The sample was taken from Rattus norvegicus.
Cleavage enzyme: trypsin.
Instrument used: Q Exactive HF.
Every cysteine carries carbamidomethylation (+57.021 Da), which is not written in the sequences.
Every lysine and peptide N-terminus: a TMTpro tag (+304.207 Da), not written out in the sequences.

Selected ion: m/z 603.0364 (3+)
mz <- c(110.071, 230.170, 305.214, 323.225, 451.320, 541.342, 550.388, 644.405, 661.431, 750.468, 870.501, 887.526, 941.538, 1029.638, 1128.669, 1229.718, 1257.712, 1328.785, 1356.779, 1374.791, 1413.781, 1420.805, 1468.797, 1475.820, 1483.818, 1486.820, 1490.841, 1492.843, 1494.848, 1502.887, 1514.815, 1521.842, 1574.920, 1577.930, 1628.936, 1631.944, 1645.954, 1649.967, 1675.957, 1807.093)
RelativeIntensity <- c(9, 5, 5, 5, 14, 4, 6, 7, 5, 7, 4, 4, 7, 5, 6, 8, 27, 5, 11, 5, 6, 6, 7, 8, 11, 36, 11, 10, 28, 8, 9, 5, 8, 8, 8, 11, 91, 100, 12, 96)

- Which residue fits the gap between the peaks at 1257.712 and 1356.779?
  The two peaks differ by 99.067; this matches valine (V), residue mass 99.068.

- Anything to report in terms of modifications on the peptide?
  None to report.

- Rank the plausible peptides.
  LSRPEAVAEVK
Conf.: 99%

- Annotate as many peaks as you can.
  305.214: whole tag | 451.320: y1 | 550.388: y2 | 644.405: b3-NH3 | 661.431: b3 | 750.468: y4 | 870.501: b5-NH3 | 887.526: b5 | 941.538: b6-NH3 | 1128.669: b8 | 1229.718: a9 | 1257.712: b9 | 1328.785: a10 | 1356.779: b10 | 1807.093: precursor

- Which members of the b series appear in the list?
  b3, b5, b8, b9 and b10.